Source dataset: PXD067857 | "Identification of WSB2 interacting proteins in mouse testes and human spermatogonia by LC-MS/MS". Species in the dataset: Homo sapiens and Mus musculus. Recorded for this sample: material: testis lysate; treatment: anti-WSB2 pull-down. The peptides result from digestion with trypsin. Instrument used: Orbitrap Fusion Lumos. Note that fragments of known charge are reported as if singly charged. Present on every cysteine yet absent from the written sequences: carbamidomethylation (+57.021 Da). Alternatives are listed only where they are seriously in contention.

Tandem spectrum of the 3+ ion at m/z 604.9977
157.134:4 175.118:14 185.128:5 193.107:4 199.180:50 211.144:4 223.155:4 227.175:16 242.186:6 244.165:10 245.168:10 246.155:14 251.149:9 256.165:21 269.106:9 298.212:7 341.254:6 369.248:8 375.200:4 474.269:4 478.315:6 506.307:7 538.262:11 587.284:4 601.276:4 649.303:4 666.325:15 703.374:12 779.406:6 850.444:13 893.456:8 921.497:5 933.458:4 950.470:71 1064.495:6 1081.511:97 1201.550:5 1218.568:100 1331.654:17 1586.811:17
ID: LLAAILHMGNLQYEAR
Match probability: 99%
Molecular formula: C81H133N23O22S | Mass error: -0.2 ppm | Backbone bonds with an ion: 15 of 15 | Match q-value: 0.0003 | Precursor neutral mass: 1811.971 Da
Marked peaks:
ion	m/z
y10	1218.57
y9	1081.51
y8	950.47
a2	199.18
int. LAA	256.17
y11	1331.65
y14	1586.81
b2	227.18
y5	666.33
y1	175.12
y2	246.16
y15^2	850.44
y4	538.26
int. LH	251.15
int. HM	269.11
y7	893.46
b4	369.25
b3	298.21
y9-17	1064.50
a4	341.25
y6	779.41
y10-17	1201.55
int. LA	185.13
y3	375.20
int. LH-28	223.16
y10-17^2	601.28
int. LA-28	157.13